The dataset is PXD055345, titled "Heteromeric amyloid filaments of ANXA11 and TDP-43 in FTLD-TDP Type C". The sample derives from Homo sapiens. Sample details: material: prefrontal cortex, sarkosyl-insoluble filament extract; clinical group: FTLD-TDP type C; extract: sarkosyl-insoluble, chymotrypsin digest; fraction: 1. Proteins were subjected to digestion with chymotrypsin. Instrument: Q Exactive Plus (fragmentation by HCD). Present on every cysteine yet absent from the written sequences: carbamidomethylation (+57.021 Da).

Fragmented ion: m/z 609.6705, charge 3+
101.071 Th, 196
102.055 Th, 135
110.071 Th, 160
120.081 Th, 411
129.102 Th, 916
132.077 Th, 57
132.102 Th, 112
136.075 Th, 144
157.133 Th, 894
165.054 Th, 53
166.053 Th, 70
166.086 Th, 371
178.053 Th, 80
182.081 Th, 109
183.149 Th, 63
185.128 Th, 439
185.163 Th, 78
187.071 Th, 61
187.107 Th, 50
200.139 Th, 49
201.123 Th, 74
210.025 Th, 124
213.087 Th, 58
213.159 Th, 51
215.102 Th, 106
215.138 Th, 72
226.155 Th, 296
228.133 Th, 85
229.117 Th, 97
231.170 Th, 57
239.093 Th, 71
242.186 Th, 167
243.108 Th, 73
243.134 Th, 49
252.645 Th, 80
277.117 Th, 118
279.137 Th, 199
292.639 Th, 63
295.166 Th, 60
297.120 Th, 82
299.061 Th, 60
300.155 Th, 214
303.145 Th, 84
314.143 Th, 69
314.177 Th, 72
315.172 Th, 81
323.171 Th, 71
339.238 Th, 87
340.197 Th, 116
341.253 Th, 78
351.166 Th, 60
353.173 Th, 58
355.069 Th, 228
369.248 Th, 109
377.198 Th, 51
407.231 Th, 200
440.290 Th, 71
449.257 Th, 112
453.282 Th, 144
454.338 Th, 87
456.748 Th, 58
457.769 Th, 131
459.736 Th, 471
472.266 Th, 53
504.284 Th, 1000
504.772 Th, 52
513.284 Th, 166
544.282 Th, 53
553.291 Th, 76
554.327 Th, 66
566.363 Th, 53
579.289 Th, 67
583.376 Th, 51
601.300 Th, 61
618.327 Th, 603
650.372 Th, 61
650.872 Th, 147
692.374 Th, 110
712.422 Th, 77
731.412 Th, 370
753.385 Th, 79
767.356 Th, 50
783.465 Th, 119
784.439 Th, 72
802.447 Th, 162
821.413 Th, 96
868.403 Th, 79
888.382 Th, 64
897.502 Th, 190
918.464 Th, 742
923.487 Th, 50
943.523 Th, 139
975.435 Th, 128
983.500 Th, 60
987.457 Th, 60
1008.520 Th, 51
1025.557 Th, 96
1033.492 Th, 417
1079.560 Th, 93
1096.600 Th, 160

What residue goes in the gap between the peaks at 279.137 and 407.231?
Peak-to-peak difference 128.094; matches lysine (K), residue mass 128.095.

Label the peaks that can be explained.
166.053 is y1 +M(+15.99); 279.137 is y2 +L; 407.231 is y3 +K; 504.284 is y4 +P; 252.645 is y4(2+); 618.327 is y5 +N; 731.412 is y6 +I; 802.447 is y7 +A; 242.186 is b2 +IK; 341.253 is b3 +V; 454.338 is b4 +L; 583.376 is b5 +E; 712.422 is b6 +E; 783.465 is b7 +A; 897.502 is b8 +N; 449.257 is b8(2+); 1025.557 is b9 +Q; 513.284 is b9(2+); 1096.600 is b10 +A; 215.138 is y2-CH4SO; 554.327 is y5-CH4SO; 601.300 is y5-NH3; 504.772 is b9-NH3(2+); 1079.560 is b10-NH3; 314.143 is int. ANQ; 339.238 is int. PKL; 340.197 is int. NPK; 453.282 is int. INPK; 101.071 is immonium Q; 102.055 is immonium E

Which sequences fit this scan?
{"IKVLEEANQAINPKLM(+15.99)": "very high, 99%"}

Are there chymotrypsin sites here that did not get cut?
Number missed: 2, directly after L4 and L15.

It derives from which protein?
Probable ATP-dependent RNA helicase DDX17 (DDX17, Q92841), residues 534 to 549.